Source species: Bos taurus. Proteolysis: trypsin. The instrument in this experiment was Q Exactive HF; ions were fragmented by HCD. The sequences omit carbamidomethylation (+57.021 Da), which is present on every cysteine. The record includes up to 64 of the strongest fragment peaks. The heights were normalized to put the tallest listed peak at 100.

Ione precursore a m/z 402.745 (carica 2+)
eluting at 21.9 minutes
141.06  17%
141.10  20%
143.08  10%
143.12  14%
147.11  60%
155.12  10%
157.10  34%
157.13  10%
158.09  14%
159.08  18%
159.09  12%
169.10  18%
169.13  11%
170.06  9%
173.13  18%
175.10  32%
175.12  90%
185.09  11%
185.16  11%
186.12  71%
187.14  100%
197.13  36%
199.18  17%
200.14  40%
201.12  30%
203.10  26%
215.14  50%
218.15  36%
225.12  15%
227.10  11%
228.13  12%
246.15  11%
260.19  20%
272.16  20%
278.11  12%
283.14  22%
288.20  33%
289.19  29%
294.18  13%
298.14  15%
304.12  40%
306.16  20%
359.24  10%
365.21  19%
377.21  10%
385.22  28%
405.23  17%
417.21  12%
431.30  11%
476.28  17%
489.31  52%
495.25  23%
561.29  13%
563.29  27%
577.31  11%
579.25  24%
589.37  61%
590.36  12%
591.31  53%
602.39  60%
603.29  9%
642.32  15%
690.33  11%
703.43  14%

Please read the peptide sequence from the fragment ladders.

The precursor ion at m/z 402.745 carries charge 2+, so its neutral mass is 803.475 Da.

y series, C-terminal residue first, counted from water plus a proton (19.018):
y1 147.11: +128.09 = K
y2 218.15: +71.04 = A
y3 289.19: +71.04 = A
y5 489.31: +200.12 = a mass that would fit L/I + S, or T + V
y6 602.39: +113.08 = L/I
y7 703.43: +101.04 = T
From: last y ion; to: whole peptide (MH+); difference: 101.05 = T

Combined: TTL(200.12 Da)AAK. These steps give only the mass of each gap. Any L could be I.

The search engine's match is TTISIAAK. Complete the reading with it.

200.12 = SI (calculated 200.116)
Calculated mass 803.475 Da; observed 803.475 Da.

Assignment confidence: 98%
Peak annotations: {"147.11": "y_1", "175.10": "a_2", "185.09": "b_2-H2O", "200.14": "y_2-H2O", "201.12": "y_2-NH3", "203.10": "b_2", "218.15": "y_2", "272.16": "y_3-NH3", "289.19": "y_3", "385.22": "b_4-H2O", "489.31": "y_5", "602.39": "y_6", "703.43": "y_7"}